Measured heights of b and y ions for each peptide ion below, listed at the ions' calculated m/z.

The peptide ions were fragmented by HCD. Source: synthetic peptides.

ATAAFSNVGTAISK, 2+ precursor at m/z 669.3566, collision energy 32
(147.113, 74) (y1)
(173.092, 293) (b2)
(234.145, 404) (y2)
(244.129, 565) (b3)
(315.166, 429) (b4)
(347.229, 165) (y3)
(418.266, 175) (y4)
(438.743, 5) (y9^2+)
(462.235, 63) (b5)
(519.314, 101) (y5)
(547.796, 8) (y11^2+)
(549.267, 20) (b6)
(576.335, 756) (y6)
(663.310, 13) (b7)
(675.404, 264) (y7)
(762.378, 44) (b8)
(789.446, 340) (y8)
(819.400, 15) (b9)
(876.479, 999) (y9)
(920.447, 5) (b10)
(991.484, 5) (b11)
(1023.547, 779) (y10)
(1094.584, 316) (y11)
(1165.621, 197) (y12)
(1266.669, 5) (y13)

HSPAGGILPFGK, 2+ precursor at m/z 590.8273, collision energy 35
(147.113, 218) (y1)
(204.134, 264) (y2)
(225.098, 999) (b2)
(351.203, 104) (y3)
(448.255, 762) (y4)
(478.782, 74) (y10^2+)
(522.298, 29) (y11^2+)
(561.340, 138) (y5)
(620.315, 101) (b7)
(733.399, 140) (b8)
(788.466, 90) (y8)
(859.504, 57) (y9)
(956.556, 390) (y10)
(1043.588, 71) (y11)

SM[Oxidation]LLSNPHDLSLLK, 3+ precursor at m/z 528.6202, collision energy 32
(147.113, 563) (y1)
(235.075, 999) (b2)
(260.197, 288) (y2)
(348.159, 316) (b3)
(373.281, 36) (y3)
(413.245, 235) (y7^2+)
(460.313, 78) (y4)
(461.243, 33) (b4)
(461.771, 677) (y8^2+)
(518.793, 177) (y9^2+)
(562.309, 640) (y10^2+)
(573.397, 119) (y5)
(618.851, 612) (y11^2+)
(675.393, 664) (y12^2+)
(688.424, 263) (y6)
(759.371, 26) (b7)
(825.483, 155) (y7)
(922.536, 523) (y8)
(1036.579, 55) (y9)
(1123.611, 219) (y10)
(1236.695, 22) (y11)

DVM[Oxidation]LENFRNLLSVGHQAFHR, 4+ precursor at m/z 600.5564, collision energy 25
(175.119, 26) (y1)
(215.103, 171) (b2)
(362.138, 134) (b3)
(398.204, 10) (y6^2+)
(426.715, 13) (y7^2+)
(459.246, 10) (y3)
(475.222, 11) (b4)
(476.249, 12) (y8^2+)
(512.283, 19) (y13^3+)
(519.765, 68) (y9^2+)
(530.283, 27) (y4)
(561.306, 25) (y14^3+)
(568.264, 20) (b9^2+)
(576.307, 96) (y10^2+)
(581.294, 20) (b15^3+)
(599.320, 86) (y15^3+)
(624.806, 27) (b10^2+)
(642.334, 241) (y16^3+)
(658.342, 26) (y5)
(680.029, 484) (y17^3+)
(689.871, 13) (y12^2+)
(729.041, 999) (y18^3+)
(795.401, 15) (y6)
(852.422, 13) (y7)

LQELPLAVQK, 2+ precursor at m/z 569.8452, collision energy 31
(147.113, 53) (y1)
(242.150, 756) (b2)
(275.171, 151) (y2)
(328.211, 116) (y6^2+)
(371.193, 560) (b3)
(374.240, 146) (y3)
(384.753, 8) (y7^2+)
(445.277, 156) (y4)
(484.277, 48) (b4)
(513.303, 15) (y9^2+)
(558.361, 41) (y5)
(581.329, 7) (b5)
(655.414, 999) (y6)
(694.413, 2) (b6)
(765.451, 10) (b7)
(768.498, 240) (y7)
(864.519, 6) (b8)
(897.540, 584) (y8)
(992.578, 3) (b9)
(1025.599, 21) (y9)

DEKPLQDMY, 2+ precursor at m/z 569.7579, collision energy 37
(182.081, 999) (y1)
(245.077, 184) (b2)
(313.122, 125) (y2)
(356.187, 13) (b6^2+)
(373.172, 103) (b3)
(413.701, 18) (b7^2+)
(470.225, 63) (b4)
(556.207, 10) (y4)
(583.309, 247) (b5)
(711.367, 160) (b6)
(766.344, 41) (y6)
(826.394, 555) (b7)
(894.439, 76) (y7)
(957.435, 29) (b8)

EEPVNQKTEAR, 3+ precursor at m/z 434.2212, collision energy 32
(175.119, 247) (y1)
(238.627, 25) (y4^2+)
(246.156, 278) (y2)
(259.092, 87) (b2)
(302.674, 62) (y5^2+)
(366.704, 74) (y6^2+)
(375.199, 245) (y3)
(423.725, 746) (y7^2+)
(473.259, 516) (y8^2+)
(476.246, 718) (y4)
(521.786, 999) (y9^2+)
(604.341, 508) (y5)
(732.400, 215) (y6)
(846.443, 588) (y7)
(945.511, 95) (y8)

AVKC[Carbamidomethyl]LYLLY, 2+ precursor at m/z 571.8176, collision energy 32
(171.113, 76) (b2)
(182.081, 999) (y1)
(295.165, 620) (y2)
(299.208, 28) (b3)
(368.197, 58) (b6^2+)
(459.238, 101) (b4)
(572.323, 326) (b5)
(735.386, 672) (b6)
(848.470, 874) (b7)
(961.554, 137) (b8)
(972.522, 119) (y7)

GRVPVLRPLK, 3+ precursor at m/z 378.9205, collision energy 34
(147.113, 219) (y1)
(205.629, 44) (b4^2+)
(214.130, 242) (b2)
(260.197, 30) (y2)
(313.198, 999) (b3)
(313.721, 14) (y5^2+)
(357.250, 98) (y3)
(389.756, 448) (b7^2+)
(410.251, 26) (b4)
(411.782, 59) (y7^2+)
(438.282, 214) (b8^2+)
(461.316, 10) (y8^2+)
(494.824, 271) (b9^2+)
(509.319, 211) (b5)
(513.351, 110) (y4)
(622.404, 70) (b6)
(626.435, 291) (y5)
(725.503, 66) (y6)
(822.556, 15) (y7)
(875.557, 15) (b8)

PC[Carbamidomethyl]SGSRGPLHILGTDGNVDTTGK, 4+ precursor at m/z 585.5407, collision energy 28
(147.113, 130) (y1)
(204.134, 77) (y2)
(258.091, 45) (b2)
(305.182, 37) (y3)
(310.666, 66) (y6^2+)
(350.503, 224) (b10^3+)
(388.198, 266) (b11^3+)
(406.230, 105) (y4)
(425.892, 200) (b12^3+)
(444.900, 176) (b13^3+)
(456.721, 58) (b9^2+)
(516.924, 258) (b15^3+)
(521.257, 436) (y5)
(525.251, 999) (b10^2+)
(535.932, 115) (b16^3+)
(573.946, 233) (b17^3+)
(581.793, 880) (b11^2+)
(589.288, 75) (y12^2+)
(620.325, 179) (y6)
(638.335, 104) (b12^2+)
(666.846, 82) (b13^2+)
(694.691, 147) (y21^3+)
(714.360, 57) (y14^2+)
(717.370, 81) (b14^2+)
(734.368, 142) (y7)
(748.034, 180) (y22^3+)
(770.902, 103) (y15^2+)
(774.883, 107) (b15^2+)
(791.389, 195) (y8)
(803.394, 135) (b16^2+)
(860.415, 269) (b17^2+)
(906.416, 152) (y9)
(1064.485, 244) (y11)
(1177.570, 84) (y12)